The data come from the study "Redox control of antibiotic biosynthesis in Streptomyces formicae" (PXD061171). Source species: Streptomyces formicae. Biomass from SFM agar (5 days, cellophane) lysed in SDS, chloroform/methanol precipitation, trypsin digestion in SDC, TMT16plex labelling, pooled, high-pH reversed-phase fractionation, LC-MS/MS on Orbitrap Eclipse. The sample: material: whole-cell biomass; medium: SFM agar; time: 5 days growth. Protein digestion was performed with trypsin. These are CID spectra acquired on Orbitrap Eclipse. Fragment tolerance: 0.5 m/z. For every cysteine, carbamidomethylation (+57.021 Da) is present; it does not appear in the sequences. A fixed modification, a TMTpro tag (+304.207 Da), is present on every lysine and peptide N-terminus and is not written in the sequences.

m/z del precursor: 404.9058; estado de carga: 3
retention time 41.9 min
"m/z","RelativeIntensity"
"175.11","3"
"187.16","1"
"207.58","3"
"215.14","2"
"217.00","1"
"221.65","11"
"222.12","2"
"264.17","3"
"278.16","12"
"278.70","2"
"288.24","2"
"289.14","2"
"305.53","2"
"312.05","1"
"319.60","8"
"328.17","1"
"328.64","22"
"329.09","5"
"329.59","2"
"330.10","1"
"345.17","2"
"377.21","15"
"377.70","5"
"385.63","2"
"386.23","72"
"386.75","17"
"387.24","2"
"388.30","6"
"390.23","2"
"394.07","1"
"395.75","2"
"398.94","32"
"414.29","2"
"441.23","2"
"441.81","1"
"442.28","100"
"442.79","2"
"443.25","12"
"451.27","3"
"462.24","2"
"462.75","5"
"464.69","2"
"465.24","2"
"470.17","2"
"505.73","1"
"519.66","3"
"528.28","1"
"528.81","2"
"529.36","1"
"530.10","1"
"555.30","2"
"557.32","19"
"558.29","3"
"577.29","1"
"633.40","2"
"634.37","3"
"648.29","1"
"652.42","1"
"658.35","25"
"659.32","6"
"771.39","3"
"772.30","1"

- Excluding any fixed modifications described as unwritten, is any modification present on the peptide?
  No, none.

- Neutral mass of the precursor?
  Mass (neutral) 1211.696 Da, computed as (m/z − 1.00728) × 3.

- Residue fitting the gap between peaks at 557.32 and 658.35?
  The step is 101.03; threonine (T) has residue mass 101.05 and matches it.

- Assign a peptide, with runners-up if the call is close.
  1. HITDPAVR - confident, 99%

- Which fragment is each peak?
  175.11 [y1], 221.65 [y4(2+) or b1(2+)], 278.16 [b2(2+)], 328.64 [b3(2+)], 345.17 [y3], 377.21 [b4-H2O(2+) or y7-H2O(2+)], 386.23 [y7(2+) or b4(2+)], 398.94 [prec-H2O(3+)], 442.28 [y4 or b1], 470.17 [b6(2+)], 557.32 [y5], 558.29 [y5 M+1], 658.35 [y6], 659.32 [y6 M+1]

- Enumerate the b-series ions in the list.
  b2, b3 and b6.

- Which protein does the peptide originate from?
  DUF2252 domain-containing protein (KY5_2043, A0A291Q5P5), residues 296 to 303.

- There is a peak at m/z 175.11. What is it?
  The annotation at m/z 175.11 is y1, which stands for the last residue (R), charge 1+.

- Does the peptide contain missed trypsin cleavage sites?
  It has none.